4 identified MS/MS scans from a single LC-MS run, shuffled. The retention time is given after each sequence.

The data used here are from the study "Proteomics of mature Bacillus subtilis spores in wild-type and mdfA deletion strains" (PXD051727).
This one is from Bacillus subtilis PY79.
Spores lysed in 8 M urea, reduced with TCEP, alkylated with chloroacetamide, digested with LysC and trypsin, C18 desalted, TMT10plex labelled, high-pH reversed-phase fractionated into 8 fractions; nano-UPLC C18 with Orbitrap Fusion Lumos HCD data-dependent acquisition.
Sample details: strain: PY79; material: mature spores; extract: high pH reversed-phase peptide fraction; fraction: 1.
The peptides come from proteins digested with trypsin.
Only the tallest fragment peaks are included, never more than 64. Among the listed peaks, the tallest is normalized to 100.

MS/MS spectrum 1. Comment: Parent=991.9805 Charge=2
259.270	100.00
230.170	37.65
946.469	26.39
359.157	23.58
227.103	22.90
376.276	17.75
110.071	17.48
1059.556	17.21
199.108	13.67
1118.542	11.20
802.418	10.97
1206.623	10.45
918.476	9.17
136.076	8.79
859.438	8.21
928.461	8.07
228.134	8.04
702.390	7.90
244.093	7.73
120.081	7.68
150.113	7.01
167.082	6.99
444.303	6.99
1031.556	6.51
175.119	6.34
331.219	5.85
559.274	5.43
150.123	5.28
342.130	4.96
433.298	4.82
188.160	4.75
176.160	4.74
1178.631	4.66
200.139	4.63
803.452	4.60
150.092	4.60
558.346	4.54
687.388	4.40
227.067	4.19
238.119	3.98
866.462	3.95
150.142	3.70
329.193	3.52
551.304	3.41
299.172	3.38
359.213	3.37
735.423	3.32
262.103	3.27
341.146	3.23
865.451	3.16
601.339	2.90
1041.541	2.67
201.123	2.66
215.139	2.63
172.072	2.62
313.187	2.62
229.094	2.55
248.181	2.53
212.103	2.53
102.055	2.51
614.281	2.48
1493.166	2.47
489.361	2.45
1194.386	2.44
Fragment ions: [(262.103, "y_2"), (359.157, "y_3"), (614.281, "y_6"), (331.219, "b_1"), (444.303, "b_2"), (558.346, "b_3"), (687.388, "b_4"), (802.418, "b_5"), (859.438, "b_6"), (946.469, "b_7"), (1059.556, "b_8"), (1206.623, "b_9"), (244.093, "y_2-18"), (341.146, "y_3-18"), (342.130, "y_3-17"), (928.461, "b_7-18"), (1041.541, "b_8-18"), (918.476, "a_7"), (1031.556, "a_8"), (1178.631, "a_9"), (102.055, "E immonium"), (120.081, "F immonium"), (136.076, "Y immonium"), (230.170, "whole tag")]
Proposed peptide: (tmt)-TINEDGSLFYPSAPEN (0.99)
Elution time: 70.1 minutes

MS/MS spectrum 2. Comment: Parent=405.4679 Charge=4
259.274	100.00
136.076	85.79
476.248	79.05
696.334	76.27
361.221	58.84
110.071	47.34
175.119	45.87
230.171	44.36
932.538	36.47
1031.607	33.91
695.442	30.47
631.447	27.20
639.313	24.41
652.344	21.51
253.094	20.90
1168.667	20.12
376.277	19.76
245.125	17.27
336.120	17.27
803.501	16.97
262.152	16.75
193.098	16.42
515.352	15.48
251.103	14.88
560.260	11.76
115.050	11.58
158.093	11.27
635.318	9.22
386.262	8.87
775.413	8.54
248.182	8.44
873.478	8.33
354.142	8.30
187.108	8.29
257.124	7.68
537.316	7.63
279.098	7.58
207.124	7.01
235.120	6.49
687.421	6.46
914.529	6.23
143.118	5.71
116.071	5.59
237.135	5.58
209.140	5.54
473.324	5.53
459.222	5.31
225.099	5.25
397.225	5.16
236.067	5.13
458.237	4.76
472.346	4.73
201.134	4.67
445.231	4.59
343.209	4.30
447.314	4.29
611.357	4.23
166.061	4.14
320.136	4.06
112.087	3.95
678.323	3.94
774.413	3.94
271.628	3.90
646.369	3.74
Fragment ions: [(175.119, "y_1"), (631.447, "y_3"), (803.501, "y_5"), (932.538, "y_6"), (1031.607, "y_7"), (1168.667, "y_8"), (253.094, "b_2"), (354.142, "b_3"), (158.093, "y_1-17"), (515.352, "y_2-17"), (914.529, "y_6-18"), (225.099, "a_2"), (110.071, "H immonium"), (112.087, "R-17 immonium"), (230.171, "whole tag")]
Proposed peptide: DHTPHVEGDVK(tmt)R (0.99)
Elution time: 14.6 minutes

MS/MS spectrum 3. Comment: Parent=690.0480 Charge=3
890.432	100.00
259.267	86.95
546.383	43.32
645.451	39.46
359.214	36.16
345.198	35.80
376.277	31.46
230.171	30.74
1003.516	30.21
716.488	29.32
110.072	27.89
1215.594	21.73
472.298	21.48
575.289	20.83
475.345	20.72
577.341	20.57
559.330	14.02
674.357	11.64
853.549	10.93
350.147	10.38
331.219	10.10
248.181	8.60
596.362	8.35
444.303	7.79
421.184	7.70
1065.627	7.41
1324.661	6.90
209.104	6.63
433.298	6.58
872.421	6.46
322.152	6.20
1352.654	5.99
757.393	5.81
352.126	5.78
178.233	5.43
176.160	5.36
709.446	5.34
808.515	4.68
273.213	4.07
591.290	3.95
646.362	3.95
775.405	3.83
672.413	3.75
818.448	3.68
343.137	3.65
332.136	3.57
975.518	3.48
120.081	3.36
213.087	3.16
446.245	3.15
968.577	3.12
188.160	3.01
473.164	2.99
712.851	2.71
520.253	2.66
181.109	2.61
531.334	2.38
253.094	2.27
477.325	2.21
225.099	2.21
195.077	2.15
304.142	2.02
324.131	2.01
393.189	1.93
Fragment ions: [(376.277, "y_1"), (475.345, "y_2"), (546.383, "y_3"), (645.451, "y_4"), (716.488, "y_5"), (853.549, "y_6"), (968.577, "y_7"), (1065.627, "y_8"), (345.198, "b_1"), (446.245, "b_2"), (575.289, "b_3"), (674.357, "b_4"), (775.405, "b_5"), (890.432, "b_6"), (1003.516, "b_7"), (1215.594, "b_9"), (1352.654, "b_10"), (757.393, "b_5-18"), (872.421, "b_6-18"), (646.362, "a_4"), (975.518, "a_7"), (1324.661, "a_10"), (181.109, "internal-HA-28"), (209.104, "internal-HA"), (213.087, "internal-PD"), (225.099, "internal-DH-28"), (253.094, "internal-DH"), (324.131, "internal-DHA"), (350.147, "internal-PDH"), (421.184, "internal-PDHA"), (520.253, "internal-PDHAV"), (591.290, "internal-PDHAVA"), (110.072, "H immonium"), (230.171, "whole tag")]
Proposed peptide: (tmt)-N(deam)TEVTDIPDHAVAVK(tmt) (0.99)
Elution time: 52.2 minutes

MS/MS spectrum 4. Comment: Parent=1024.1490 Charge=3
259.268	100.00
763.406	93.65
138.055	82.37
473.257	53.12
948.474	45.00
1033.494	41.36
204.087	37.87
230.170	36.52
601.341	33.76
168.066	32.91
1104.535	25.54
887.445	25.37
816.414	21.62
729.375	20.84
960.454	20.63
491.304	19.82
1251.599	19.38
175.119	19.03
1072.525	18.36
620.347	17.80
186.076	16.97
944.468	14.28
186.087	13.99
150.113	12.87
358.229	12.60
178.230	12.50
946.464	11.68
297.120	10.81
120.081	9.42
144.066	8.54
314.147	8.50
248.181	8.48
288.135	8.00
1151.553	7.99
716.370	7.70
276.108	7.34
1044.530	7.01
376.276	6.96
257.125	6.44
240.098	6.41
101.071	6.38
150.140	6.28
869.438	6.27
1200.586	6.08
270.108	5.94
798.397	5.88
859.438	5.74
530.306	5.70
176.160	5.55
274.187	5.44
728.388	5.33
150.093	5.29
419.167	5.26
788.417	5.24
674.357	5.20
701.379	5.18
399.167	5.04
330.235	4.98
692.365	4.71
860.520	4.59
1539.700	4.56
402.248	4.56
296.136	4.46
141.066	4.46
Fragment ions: [(175.119, "y_1"), (274.187, "y_2"), (402.248, "y_3"), (530.306, "y_4"), (601.341, "y_5"), (716.370, "y_6"), (946.464, "y_8"), (1033.494, "y_9"), (1104.535, "y_10"), (1251.599, "y_11"), (358.229, "b_1"), (473.257, "b_2"), (729.375, "b_4"), (816.414, "b_5"), (887.445, "b_6"), (944.468, "b_7"), (1072.525, "b_8"), (1200.586, "b_9"), (798.397, "b_5-18"), (869.438, "b_6-18"), (330.235, "a_1"), (701.379, "a_4"), (788.417, "a_5"), (1044.530, "a_8"), (257.125, "internal-AGQ"), (314.147, "internal-GQQ"), (101.071, "Q immonium"), (120.081, "F immonium"), (230.170, "whole tag")]
Proposed peptide: (tmt)-QN(deam)QQSAGQQGQFGTEFASETDAQQVR (0.98)
Elution time: 50.0 minutes